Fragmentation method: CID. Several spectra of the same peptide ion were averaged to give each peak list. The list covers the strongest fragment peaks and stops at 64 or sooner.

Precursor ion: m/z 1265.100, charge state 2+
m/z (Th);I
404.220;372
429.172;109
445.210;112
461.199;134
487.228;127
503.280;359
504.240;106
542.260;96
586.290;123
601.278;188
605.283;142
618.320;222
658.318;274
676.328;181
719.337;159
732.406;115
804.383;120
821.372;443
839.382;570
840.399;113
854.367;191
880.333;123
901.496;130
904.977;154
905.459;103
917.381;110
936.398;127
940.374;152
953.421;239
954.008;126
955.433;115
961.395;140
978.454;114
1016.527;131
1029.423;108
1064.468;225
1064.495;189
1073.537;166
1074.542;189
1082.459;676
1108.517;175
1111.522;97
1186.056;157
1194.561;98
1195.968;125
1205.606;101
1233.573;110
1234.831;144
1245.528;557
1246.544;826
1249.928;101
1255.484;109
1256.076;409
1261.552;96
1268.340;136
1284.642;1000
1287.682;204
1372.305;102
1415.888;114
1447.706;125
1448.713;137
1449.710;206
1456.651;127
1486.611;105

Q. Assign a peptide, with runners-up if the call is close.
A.
* SALMTTAYNEYPGGGN(+0.98)GILDVATGR	very high

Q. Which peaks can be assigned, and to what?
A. 1284.642 is y14 | 1246.544 is b11 iso1 | 1082.459 is b10 | 839.382 is b8 | 1245.528 is b11 | 821.372 is b8-H2O | 1256.076 is precursor-H2O 2+ | 404.220 is y4 | 503.280 is y5 | 658.318 is b7-H2O | 953.421 is b9 | 1064.468 is b10-H2O | 618.320 is y6 | 1449.710 is y15 iso2 | 1074.542 is y11 iso1 | 601.278 is y6-NH3 | 676.328 is b7 | 1073.537 is y11 | 1186.056 is y23 2+ | 605.283 is b6 | 1448.713 is y15 iso1 | 1016.527 is y10 | 901.496 is y9 | 936.398 is b9-NH3 | 1456.651 is b14 | 1447.706 is y15 | 840.399 is b8 iso1 | 504.240 is b5